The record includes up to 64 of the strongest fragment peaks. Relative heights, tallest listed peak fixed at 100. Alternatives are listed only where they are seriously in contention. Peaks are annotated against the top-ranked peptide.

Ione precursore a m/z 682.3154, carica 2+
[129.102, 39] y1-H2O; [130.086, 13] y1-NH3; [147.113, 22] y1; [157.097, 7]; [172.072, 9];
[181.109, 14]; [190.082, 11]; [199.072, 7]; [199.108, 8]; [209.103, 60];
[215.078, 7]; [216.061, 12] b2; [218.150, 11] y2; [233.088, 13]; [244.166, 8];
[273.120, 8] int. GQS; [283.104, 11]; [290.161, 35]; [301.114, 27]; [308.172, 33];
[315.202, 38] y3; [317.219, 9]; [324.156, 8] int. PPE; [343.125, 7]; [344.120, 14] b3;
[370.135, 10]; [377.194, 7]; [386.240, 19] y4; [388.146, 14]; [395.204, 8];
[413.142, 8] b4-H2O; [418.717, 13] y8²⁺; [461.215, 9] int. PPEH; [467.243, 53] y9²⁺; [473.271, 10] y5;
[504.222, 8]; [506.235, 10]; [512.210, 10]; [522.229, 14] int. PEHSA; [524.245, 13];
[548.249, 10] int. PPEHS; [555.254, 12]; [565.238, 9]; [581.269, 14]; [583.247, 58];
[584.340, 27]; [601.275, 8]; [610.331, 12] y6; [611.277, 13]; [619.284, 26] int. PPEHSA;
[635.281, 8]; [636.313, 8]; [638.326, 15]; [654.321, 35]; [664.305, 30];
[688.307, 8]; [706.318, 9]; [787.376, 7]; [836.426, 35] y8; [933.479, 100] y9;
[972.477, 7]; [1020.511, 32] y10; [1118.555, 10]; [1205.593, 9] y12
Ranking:
#1 (+43.01)-N(+0.98)GQSPPEHSAPAK [confident]
Calculated monoisotopic mass: 1362.6164 Da
Mass error: -0.1 ppm
Bond coverage: 11 of 12
Protein match: La-related protein 1 (LARP1, Q6PKG0)
Location: 140-152
Order not fixed by the main ion series: P6-E7

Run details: The biological source of the sample is Homo sapiens. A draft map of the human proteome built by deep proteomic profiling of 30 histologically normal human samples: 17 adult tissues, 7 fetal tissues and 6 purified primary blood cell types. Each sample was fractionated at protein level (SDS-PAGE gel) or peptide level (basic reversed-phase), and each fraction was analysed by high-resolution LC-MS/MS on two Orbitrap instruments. Fragmentation was done with HCD.